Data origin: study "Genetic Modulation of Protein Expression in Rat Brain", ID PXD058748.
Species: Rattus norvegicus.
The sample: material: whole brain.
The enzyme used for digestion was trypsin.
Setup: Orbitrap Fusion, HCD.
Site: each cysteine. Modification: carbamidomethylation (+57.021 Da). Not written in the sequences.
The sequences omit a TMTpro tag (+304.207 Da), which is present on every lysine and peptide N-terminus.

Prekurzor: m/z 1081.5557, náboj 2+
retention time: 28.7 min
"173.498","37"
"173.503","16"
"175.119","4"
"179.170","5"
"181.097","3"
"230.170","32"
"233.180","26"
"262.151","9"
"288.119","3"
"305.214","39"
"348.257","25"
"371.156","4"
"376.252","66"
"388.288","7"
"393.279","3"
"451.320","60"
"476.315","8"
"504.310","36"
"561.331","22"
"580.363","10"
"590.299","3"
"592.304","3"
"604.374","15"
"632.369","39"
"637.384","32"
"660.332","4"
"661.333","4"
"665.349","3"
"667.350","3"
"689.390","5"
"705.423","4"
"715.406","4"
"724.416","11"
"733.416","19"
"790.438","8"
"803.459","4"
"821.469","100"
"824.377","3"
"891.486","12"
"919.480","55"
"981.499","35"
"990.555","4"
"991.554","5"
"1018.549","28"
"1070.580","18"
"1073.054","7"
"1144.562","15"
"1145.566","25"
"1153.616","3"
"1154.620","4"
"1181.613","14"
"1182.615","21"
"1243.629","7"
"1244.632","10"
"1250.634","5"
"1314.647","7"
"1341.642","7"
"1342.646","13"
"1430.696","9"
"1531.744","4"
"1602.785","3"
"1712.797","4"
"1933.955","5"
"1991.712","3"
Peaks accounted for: 451.320 = y1+ +K; 580.363 = y2+ +E; 637.384 = y3+ +G; 724.416 = y4+ +S; 821.469 = y5+ +P; 981.499 = y6+ +C; 1144.562 = y7+ +Y; 1243.629 = y8+ +V; 376.252 = b1+ +A; 504.310 = b2+ +Q; 561.331 = b3+ +G; 632.369 = b4+ +A; 733.416 = b5+ +T; 790.438 = b6+ +G; 919.480 = b7+ +E; 1018.549 = b8+ +V; 1181.613 = b9+ +Y; 1341.642 = b10+ +C; 803.459 = y5-H2O+; 715.406 = b5-H2O+; 348.257 = a1+; 476.315 = a2+; 604.374 = a4+; 705.423 = a5+; 891.486 = a7+; 990.555 = a8+; 1153.616 = a9+; 288.119 = internal TGE; 371.156 = internal PSGE; 305.214 = whole tag; 991.554 = a8+ M+1; 1154.620 = a9+ M+1; 1182.615 = b9+ M+1; 1244.632 = y8+ M+1
Leading candidate: AQGATGEVYCPSGEK (prob. 99%)
Modified residues: only the fixed ones
Chemical formula: C80[13C]14H150N20[15N]4O31S
Precursor mass error: -0.1 ppm
Share of listed intensity explained: 73%
Bonds covered: 14 of 14
Order not fixed by the main ion series: none